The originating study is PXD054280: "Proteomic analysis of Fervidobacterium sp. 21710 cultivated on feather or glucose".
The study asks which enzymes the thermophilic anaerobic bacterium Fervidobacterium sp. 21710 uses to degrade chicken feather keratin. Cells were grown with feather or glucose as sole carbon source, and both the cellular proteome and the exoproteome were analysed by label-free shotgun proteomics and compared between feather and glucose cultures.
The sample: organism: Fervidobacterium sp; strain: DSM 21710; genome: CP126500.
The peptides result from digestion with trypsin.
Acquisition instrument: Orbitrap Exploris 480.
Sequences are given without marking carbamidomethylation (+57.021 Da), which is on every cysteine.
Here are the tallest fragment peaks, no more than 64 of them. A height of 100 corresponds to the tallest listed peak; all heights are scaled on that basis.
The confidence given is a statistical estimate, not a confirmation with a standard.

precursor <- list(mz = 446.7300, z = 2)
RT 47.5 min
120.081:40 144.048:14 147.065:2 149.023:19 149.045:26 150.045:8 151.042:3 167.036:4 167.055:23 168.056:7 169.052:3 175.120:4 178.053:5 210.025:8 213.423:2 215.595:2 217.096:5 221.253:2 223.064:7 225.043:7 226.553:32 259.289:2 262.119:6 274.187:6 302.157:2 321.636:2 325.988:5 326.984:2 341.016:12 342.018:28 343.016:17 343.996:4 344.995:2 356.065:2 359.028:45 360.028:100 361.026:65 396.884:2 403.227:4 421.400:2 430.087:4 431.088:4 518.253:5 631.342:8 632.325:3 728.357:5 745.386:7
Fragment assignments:
175.120 y1 +R
274.187 y2 +V
403.227 y3 +E
518.253 y4 +N[Deamidated]
631.342 y5 +L
745.386 y6 +N
262.119 b2 +FN
728.357 y6-NH3
120.081 F immonium
Best candidate: FNLN[Deamidated]EVR
P(correct): 95%
Competing matches: n/a
Modifications: deamidation on N4; Elemental formula: C39H61N11O13; Calculated monoisotopic mass: 891.4450 Da; Error: +0.5 ppm; Matched intensity: 15%